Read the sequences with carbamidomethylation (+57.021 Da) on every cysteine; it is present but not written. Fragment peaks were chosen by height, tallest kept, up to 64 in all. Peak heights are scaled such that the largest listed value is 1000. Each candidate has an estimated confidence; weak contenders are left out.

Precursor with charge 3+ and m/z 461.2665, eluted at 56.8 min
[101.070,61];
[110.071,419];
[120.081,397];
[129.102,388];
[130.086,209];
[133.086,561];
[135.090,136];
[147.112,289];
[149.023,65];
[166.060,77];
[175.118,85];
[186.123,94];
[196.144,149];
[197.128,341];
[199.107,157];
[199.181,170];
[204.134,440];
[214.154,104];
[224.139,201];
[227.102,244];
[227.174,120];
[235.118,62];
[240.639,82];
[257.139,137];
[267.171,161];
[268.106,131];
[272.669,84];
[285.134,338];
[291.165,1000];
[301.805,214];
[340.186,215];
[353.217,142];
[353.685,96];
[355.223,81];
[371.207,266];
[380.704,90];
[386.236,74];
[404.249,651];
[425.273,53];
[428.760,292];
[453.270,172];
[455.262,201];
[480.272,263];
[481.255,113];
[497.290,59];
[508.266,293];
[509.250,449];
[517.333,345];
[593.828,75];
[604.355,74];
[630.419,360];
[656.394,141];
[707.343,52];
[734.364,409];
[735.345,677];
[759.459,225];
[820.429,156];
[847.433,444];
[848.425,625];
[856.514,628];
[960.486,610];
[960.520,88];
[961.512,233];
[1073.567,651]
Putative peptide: QLFHPELLISGK
Certainty: 0.99
Also possible: none
Modified residues: none
Theoretical neutral mass: 1380.7765 Da
Precursor mass error: +0.8 ppm
Cleavages seen: 9 of 11
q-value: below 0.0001
From protein: Tubulin alpha chain (SMACR_04628, A0A8S9A4Y9)
Residues: 86-97
Organism: Sordaria macrospora
Measured neutral mass: 1380.778 Da
Order not shown by the fragments: Q1-F3
Marked peaks: y1 (147.112); y2 (204.134); y3 (291.165); y4 (404.249); y5 (517.333); y6 (630.419); y7 (759.459); y8 (856.514); y8^2 (428.760); y9^2 (497.290); y1-H2O (129.102); y1-NH3 (130.086); y2-H2O (186.123); y4-H2O (386.236); b2-H2O (224.139); b3-H2O (371.207); b4-H2O (508.266); b4-NH3 (509.250); b6-H2O (734.364); b6-NH3 (735.345); b7-NH3 (848.425); b8-H2O (960.520); b8-NH3 (961.512); b8-NH3^2 (481.255); a1 (101.070); a2 (214.154); p-H2O^3 (455.262); int. PE-CO (199.107); int. LL-CO (199.181); int. PE (227.102); int. LL (227.174); int. HP (235.118); int. FH-CO (257.139); int. FH (285.134); int. PEL (340.186); int. PELL (453.270); Imm-H (110.071); Imm-F (120.081)

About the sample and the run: The origin of the sample is Sordaria macrospora. Sample conditions: strain: R19027 (wild type); genotype: wild type; genome: PRJNA391581; material: mycelium; time: 7 days; medium: BMM liquid medium; method: trypsin digestion, pH 8. The sample was digested using trypsin.